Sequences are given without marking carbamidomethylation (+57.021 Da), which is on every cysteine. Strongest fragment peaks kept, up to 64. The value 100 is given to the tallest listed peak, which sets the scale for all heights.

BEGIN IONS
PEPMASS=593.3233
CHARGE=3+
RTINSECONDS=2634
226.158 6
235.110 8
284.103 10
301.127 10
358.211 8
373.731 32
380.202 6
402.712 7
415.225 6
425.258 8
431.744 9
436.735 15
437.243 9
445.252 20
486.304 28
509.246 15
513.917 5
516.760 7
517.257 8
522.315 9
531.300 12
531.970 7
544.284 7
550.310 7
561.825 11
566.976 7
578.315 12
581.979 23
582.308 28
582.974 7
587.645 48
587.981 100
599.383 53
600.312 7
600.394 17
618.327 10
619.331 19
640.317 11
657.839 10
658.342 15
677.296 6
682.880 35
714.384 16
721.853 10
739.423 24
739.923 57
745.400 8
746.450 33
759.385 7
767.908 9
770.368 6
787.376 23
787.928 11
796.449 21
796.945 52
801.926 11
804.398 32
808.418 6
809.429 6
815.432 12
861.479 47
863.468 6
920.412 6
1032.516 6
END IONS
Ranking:
- WNIKDFIDFIKNPK (confidence 99%)
Modifications: none
Monoisotopic mass: 1776.9563 Da
Error: -4.6 ppm
Bonds covered: 10 of 13
Observed mass: 1776.948 Da
Fragment assignments: 284.103 -> b2-NH3, 301.127 -> b2, 358.211 -> y3, 373.731 -> y6²⁺, 402.712 -> b6²⁺, 486.304 -> y4, 516.760 -> b8²⁺, 517.257 -> b8²⁺ M+1, 531.300 -> y13³⁺, 587.645 -> prec-NH3³⁺, 587.981 -> prec-NH3³⁺ M+1, 599.383 -> y5, 640.317 -> b5-NH3, 682.880 -> y11²⁺, 739.423 -> y12²⁺, 746.450 -> y6, 759.385 -> b12-NH3²⁺, 767.908 -> b12²⁺, 787.376 -> b6-NH3, 787.928 -> y13-NH3²⁺, 796.449 -> y13²⁺, 804.398 -> b6, 861.479 -> y7, 1032.516 -> b8

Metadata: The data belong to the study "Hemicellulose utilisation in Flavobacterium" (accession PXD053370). The biological source of the sample is Flavobacterium sp. F52. Sample conditions: strain: DSM2064 (UW101); material: whole cells; medium: minimal A medium with glucose. Digestion of the proteins employed trypsin. What were the spectra measured on? Orbitrap Fusion.